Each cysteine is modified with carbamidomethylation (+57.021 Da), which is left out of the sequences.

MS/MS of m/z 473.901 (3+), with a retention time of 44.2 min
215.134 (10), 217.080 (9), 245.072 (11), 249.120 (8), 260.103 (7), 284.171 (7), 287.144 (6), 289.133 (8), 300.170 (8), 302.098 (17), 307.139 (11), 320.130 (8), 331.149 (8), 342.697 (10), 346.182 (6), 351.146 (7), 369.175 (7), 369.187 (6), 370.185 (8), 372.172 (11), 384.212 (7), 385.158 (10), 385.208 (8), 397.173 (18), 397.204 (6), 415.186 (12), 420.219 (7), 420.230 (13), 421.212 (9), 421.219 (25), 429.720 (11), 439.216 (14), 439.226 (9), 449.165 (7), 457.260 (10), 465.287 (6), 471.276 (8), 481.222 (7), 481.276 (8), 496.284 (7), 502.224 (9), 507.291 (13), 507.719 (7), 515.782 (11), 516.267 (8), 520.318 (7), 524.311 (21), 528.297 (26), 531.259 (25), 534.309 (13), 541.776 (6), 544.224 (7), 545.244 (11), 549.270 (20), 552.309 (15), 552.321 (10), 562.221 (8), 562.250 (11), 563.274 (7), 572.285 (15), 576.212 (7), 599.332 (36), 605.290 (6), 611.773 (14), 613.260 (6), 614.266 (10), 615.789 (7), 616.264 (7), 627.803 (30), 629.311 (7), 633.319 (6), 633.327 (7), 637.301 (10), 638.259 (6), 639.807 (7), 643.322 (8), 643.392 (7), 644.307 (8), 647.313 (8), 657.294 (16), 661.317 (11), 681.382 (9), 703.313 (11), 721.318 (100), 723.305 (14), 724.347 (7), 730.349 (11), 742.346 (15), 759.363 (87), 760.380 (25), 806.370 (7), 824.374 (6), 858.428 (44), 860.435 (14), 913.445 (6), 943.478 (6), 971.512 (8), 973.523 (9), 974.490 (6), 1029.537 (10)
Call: FEDGLVCAMIHK
Certainty: 99%
Chemical formula: C62H98N16O18S2
Calculated mass: 1418.6686 Da
Share of listed intensity explained: 28%
Backbone bonds with an ion: 7 of 11
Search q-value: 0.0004
Protein: Asparagine--tRNA ligase (NEF87_004514, A0ABY6I088)
Location: 243-254
Organism: Candidatus Lokiarchaeum
Observed mass: 1418.681 Da
Stretches of unproven order: F1-E2, D3-G4, M9-I10, H11-K12
Peaks accounted for: 249.120 -> a2; 284.171 -> y2; 300.170 -> y5++; 302.098 -> int(EDG); 385.208 -> int(DGLV); 429.720 -> y7++; 449.165 -> b4; 528.297 -> y4; 562.250 -> b5; 563.274 -> y10-H2O++; 572.285 -> y10++; 599.332 -> y5; 627.803 -> y11-H2O++; 633.319 -> a6; 661.317 -> b6; 759.363 -> y6; 858.428 -> y7; 971.512 -> y8
Likely interfering peptide: SLHTLFGDELCK (3+), giving 420.230 -> y3; 439.226 -> b4; 549.270 -> y4; 552.309 -> b5; 721.318 -> y6

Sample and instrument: This one is from Candidatus Lokiarchaeum ossiferum. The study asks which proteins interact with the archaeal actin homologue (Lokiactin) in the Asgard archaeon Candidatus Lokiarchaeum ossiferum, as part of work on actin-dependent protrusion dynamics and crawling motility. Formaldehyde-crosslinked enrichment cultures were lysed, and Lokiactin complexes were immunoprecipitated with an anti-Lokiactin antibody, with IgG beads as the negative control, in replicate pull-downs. The digest was prepared with trypsin. Instrument for these spectra: timsTOF HT.